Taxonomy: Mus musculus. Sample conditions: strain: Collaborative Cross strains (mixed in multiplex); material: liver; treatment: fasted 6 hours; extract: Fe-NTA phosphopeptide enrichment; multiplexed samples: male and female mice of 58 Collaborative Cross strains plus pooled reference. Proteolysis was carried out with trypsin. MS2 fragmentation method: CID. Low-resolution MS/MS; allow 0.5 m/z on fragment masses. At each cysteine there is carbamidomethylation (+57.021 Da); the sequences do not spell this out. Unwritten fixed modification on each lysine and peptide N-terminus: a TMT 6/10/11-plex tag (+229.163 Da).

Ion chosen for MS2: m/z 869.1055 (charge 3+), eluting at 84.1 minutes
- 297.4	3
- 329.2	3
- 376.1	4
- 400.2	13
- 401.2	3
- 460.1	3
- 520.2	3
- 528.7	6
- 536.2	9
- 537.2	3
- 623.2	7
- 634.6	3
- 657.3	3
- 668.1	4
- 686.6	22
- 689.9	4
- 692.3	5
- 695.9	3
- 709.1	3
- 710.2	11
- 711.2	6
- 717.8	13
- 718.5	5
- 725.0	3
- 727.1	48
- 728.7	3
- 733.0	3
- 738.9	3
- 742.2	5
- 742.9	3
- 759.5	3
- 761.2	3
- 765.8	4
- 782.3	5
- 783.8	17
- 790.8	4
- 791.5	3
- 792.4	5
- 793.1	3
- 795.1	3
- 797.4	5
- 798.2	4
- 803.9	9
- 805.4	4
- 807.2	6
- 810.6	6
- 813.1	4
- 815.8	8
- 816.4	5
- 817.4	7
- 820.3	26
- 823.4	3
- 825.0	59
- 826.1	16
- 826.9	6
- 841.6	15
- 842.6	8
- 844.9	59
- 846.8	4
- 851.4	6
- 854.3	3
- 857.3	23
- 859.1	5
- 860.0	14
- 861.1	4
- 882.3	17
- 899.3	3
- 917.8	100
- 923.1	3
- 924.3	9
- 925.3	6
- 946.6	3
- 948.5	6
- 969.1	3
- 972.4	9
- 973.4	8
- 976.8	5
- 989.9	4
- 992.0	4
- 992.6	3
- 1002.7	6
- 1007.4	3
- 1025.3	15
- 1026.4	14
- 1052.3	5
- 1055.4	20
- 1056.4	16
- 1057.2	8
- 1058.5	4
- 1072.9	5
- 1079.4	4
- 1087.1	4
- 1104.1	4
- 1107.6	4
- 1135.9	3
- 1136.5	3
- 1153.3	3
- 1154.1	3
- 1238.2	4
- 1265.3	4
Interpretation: VAPPPPALT[Phospho]PDSQTVDSSCK
Reliability: 75%
Other contenders: VAPPPPALTPDS[Phospho]QTVDSSCK [20%]
Protein match: Splicing factor, arginine/serine-rich 19 (Scaf1, Q5U4C3)
Protein's organism: Mus musculus
Measured neutral mass: 2604.295 Da
Assigned peaks (first sequence):
y1+	376.1
y2+	536.2
y3+	623.2
y4+	710.2
y6+	924.3
y7+	1025.3
b1+	329.2
b2+	400.2
b8+	972.4
b12-H2O++ or y11-H2O++	717.8
y11++ or b12++	727.1
y5+ or y13-H3PO4++	825.0
b15-H2O++ or b15-NH3++	882.3
b9-H3PO4+ or y17++	1055.4
b2+ isotope	401.2
y2+ isotope	537.2
y4+ isotope	711.2
y6+ isotope	925.3